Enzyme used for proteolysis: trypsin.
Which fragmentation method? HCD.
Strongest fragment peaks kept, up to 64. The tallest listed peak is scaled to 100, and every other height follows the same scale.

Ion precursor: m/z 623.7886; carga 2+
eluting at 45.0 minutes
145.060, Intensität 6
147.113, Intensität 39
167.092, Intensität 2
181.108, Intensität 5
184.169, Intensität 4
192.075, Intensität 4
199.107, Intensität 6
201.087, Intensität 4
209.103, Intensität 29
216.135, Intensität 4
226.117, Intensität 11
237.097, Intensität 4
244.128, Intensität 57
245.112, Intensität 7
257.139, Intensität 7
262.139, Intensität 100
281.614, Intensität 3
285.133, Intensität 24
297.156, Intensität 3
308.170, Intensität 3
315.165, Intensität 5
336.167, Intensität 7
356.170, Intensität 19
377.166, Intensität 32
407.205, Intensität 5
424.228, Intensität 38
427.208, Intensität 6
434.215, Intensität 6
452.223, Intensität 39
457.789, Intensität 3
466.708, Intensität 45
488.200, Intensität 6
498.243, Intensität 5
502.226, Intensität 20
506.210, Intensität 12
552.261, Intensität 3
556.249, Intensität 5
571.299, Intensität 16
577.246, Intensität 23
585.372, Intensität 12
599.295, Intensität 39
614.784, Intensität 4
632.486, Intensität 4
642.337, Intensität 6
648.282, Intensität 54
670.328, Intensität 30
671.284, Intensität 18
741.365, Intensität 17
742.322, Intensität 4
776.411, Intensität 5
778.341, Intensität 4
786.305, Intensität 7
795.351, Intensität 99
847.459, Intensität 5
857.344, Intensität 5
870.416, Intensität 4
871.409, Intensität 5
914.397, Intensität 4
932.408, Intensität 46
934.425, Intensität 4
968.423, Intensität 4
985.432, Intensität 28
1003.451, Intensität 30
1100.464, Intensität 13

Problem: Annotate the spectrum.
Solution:
262.14 → y2
795.35 → y7
244.13 → b3
648.28 → y6
932.41 → y8
466.71 → y8²⁺
599.30 → b6
452.22 → b5
147.11 → y1
424.23 → a5
377.17 → y3
670.33 → b7
1003.45 → y9
209.10 → internal-AH
985.43 → b10
285.13 → internal-HF
577.25 → y5
502.23 → y9²⁺
356.17 → internal-AHF
741.37 → b8
571.30 → a6
1100.46 → b11
506.21 → y4
226.12 → b3-H2O
257.14 → internal-HF-CO
245.11 → y2-NH3
427.21 → internal-AHFA
488.20 → y4-H2O
642.34 → a7
434.22 → b5-H2O
145.06 → b2
181.11 → internal-AH-CO
315.17 → b4
870.42 → b9
914.40 → y8-H2O
614.78 → parent-H2O²⁺
201.09 → internal-AE
216.14 → a3
297.16 → b4-H2O
308.17 → internal-VAH

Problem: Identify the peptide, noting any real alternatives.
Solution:
1. SGVAHFAAEDDK 99%

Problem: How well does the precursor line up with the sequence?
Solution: Error in ppm: +0.1 (calculated m/z 623.7886).